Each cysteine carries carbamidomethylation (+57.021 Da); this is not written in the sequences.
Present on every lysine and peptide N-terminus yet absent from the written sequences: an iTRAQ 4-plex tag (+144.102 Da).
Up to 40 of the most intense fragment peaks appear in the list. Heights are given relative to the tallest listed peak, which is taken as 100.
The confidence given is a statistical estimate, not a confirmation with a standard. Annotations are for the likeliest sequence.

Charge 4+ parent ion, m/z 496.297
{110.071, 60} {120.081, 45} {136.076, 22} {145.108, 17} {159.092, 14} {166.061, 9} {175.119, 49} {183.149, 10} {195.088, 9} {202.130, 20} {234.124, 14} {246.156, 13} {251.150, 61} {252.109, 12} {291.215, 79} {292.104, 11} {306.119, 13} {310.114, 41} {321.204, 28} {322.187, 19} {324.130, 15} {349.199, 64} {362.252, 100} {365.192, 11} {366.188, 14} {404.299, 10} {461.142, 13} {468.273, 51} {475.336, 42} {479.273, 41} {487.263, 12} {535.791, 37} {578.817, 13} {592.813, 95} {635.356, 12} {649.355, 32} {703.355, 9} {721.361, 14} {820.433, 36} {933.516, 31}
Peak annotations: imm(H) 110.071, imm(F) 120.081, tag ion 145.108, int(IH) 251.150, int(HN) 252.109, y1 291.215, y2 362.252, int(IHN) 365.192, y3 475.336, b3 487.263, b8^2+ 535.791, b9^2+ 592.813, b10^2+ 649.355, b5-18 703.355, b5 721.361, b6 820.433, b7 933.516
Peptide candidates:
  NEVSFVIHNLPIIAK, probability 0.99
Matched intensity: 58%
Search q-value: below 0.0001
Protein match: Selenide, water dikinase 2 (Sephs2, P97364)
Location: 338-352
Taxon: Mus musculus
Measured neutral mass: 1981.159 Da
Stretches of unproven order: N1-V3, S4-F5, P11-I12

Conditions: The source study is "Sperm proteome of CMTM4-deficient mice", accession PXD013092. Derived from Mus musculus. Conditions of this sample: material: sperm; itraq mix: Cmtm4 knockout and wild type. The proteins underwent trypsin digestion. Run on Q Exactive.